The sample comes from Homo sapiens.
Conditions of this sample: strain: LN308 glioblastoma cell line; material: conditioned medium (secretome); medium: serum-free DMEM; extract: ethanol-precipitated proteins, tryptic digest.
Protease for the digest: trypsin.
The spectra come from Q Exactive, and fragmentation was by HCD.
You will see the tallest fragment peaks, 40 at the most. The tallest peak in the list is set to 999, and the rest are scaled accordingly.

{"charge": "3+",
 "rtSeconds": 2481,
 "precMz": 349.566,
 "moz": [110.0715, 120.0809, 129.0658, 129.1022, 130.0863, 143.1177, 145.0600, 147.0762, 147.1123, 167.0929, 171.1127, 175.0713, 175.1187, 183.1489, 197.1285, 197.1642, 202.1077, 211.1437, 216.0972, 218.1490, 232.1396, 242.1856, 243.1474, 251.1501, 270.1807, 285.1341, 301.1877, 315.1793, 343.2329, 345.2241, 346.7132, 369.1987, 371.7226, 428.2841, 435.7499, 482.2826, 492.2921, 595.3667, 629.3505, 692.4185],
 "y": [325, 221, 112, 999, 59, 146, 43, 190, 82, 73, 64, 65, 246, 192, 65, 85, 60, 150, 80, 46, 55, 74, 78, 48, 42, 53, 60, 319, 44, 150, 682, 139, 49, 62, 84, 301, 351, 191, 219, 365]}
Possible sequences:
1. LKIPLIH(+57.02)R (confidence 75%)
Ions assigned:
y1: 175.1187
y2: 369.1987
y3: 482.2826
y4: 595.3667
y5: 692.4185
y5++: 346.7132
b2: 242.1856
b4-NH3++: 218.1490
imm(H): 110.0715